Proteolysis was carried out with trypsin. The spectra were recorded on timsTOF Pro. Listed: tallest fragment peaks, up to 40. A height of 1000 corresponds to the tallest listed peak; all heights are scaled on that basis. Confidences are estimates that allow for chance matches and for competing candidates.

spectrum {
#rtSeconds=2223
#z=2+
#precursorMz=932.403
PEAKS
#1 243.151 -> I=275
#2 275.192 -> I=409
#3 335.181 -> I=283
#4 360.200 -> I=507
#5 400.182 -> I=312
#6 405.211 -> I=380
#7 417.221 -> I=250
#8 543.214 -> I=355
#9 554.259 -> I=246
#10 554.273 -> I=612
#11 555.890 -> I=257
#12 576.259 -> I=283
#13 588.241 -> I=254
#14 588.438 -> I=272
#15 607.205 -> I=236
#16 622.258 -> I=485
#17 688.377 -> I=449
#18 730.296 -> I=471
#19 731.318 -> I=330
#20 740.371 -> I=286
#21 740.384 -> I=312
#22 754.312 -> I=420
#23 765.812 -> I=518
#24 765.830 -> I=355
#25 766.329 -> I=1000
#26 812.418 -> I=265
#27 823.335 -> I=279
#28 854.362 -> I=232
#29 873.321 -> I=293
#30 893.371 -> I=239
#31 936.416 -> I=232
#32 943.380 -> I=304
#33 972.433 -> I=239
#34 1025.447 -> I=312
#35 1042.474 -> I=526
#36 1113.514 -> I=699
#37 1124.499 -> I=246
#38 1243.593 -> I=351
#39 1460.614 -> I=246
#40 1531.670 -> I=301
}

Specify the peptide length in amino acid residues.
It has 18 residues.

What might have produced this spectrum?
1) GLYAC(cam)GEAAC(cam)ASVHGANR | secure

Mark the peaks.
360.200: y3 | 405.211: b4 | 417.221: y4 | 554.273: y5 | 622.258: b6 | 730.296: y14^2 | 740.384: y7 | 765.830: y15^2 | 893.371: b9 | 1025.447: y10-NH3 | 1042.474: y10 | 1113.514: y11

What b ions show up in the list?
b4, b6 and b9.

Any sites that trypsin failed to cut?
No missed cleavages.